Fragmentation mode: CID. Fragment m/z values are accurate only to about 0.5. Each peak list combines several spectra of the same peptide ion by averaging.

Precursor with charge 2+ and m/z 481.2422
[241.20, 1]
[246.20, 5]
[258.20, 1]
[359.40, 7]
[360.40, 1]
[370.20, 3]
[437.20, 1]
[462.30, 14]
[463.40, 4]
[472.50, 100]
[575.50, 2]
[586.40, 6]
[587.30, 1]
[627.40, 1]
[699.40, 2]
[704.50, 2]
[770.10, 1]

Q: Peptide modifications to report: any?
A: No, none to report.

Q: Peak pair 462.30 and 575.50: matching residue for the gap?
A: Gap: 113.20 | Match: leucine or isoleucine (L/I) | Residue mass: 113.08

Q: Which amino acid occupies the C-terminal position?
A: Arginine, symbol R.

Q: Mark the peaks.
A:
| m/z | ion |
|---|---|
| 246.20 | y2 +AR |
| 359.40 | y3 +L |
| 462.30 | y4 +C |
| 575.50 | y5 +L |
| 704.50 | y6 +E |
| 258.20 | b2 +QE |
| 241.20 | b2-NH3 |
| 370.20 | b3-NH3 |
| 586.40 | b5-NH3 |
| 699.40 | b6-NH3 |
| 472.50 | precursor-H2O^2 |
| 360.40 | y3 isotope |
| 463.40 | y4 isotope |
| 587.30 | b5-NH3 isotope |

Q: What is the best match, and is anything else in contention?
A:
- QEELCLAR | firm